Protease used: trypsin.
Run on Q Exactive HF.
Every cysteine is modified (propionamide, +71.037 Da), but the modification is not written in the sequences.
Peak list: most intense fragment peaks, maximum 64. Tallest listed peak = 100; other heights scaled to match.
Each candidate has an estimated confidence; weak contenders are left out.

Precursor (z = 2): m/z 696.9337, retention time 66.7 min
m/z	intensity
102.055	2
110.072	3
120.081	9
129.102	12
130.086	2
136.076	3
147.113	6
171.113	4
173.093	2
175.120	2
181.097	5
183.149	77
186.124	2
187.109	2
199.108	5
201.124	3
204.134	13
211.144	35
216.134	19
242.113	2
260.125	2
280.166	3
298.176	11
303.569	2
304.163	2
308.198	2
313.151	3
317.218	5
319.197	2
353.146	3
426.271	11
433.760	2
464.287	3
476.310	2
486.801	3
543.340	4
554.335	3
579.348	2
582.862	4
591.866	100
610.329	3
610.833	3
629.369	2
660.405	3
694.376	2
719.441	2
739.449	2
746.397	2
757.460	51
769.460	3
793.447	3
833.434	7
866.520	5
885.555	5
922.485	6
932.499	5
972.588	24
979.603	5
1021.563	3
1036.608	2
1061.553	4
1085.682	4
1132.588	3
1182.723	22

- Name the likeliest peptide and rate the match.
  1. PIPISKPPVFIGK (almost certain)

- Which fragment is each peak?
  y1 at 147.113, y2 at 204.134, y3 at 317.218, y4 at 464.287, y6 at 660.405, y7 at 757.460, y8 at 885.555, y9 at 972.588, y9^2 at 486.801, y10 at 1085.682, y10^2 at 543.340, y11 at 1182.723, y11^2 at 591.866, b2 at 211.144, b3 at 308.198, y1-H2O at 129.102, y1-NH3 at 130.086, y2-H2O at 186.124, y2-NH3 at 187.109, y11-H2O^2 at 582.862, a2 at 183.149, internal IG at 171.113, internal IS at 201.124, internal SK at 216.134, internal PIS-H2O at 280.166, internal PIS at 298.176, internal PISK at 426.271, internal PPVFI at 554.335, Imm-F at 120.081